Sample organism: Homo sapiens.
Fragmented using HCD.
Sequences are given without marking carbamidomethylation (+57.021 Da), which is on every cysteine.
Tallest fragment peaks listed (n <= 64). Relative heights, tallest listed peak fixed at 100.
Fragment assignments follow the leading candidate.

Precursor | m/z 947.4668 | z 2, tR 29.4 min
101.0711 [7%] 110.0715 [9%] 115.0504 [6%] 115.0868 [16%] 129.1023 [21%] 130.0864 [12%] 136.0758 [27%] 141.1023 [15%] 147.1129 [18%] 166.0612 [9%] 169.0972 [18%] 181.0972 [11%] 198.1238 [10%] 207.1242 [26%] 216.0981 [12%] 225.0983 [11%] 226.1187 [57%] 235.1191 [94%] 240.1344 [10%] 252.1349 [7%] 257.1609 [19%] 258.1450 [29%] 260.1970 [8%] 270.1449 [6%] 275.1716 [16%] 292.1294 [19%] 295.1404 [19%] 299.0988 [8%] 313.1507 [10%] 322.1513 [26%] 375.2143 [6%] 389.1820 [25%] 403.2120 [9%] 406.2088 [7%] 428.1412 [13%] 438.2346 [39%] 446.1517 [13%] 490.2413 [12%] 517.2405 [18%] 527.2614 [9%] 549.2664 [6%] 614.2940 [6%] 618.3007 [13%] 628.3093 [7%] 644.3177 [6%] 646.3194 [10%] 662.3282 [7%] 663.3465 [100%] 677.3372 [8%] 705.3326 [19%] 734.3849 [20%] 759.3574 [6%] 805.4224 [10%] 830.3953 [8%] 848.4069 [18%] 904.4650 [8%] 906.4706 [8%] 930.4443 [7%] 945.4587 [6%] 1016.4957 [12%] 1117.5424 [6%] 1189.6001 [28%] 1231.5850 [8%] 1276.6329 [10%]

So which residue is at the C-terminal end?
Lysine (K).

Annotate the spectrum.
101.0711 Q immonium, 110.0715 H immonium, 115.0504 b1, 129.1023 y1-H2O, 130.0864 y1-NH3, 136.0758 Y immonium, 141.1023 PA-CO internal, 147.1129 y1, 169.0972 PA internal, 198.1238 PQ-CO internal, 207.1242 PH-CO internal, 216.0981 b2, 225.0983 HS internal, 226.1187 PQ internal, 235.1191 PH internal, 240.1344 AAP internal, 252.1349 TPA-H2O internal, 257.1609 y2-H2O, 258.1450 y2-NH3, 270.1449 TPA internal, 275.1716 y2, 292.1294 QY internal, 295.1404 b3-H2O, 313.1507 b3, 322.1513 PHS internal, 389.1820 PQY internal, 403.2120 PAPH internal, 438.2346 y3, 490.2413 PAPHS internal, 517.2405 PQYQ internal, 527.2614 PWTAA internal, 549.2664 y4-NH3, 618.3007 b6, 646.3194 y5-NH3, 663.3465 y5, 677.3372 a7, 705.3326 b7, 734.3849 y6, 805.4224 y7, 906.4706 y8, 1189.6001 y10, 1231.5850 b12, 1276.6329 y11

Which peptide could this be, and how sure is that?
[Carbamyl]-ATPAPHSPWTAAPQYQK [0.99]

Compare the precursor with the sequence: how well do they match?
The theoretical value, m/z 947.4657, yields a relative error of +1.1 ppm.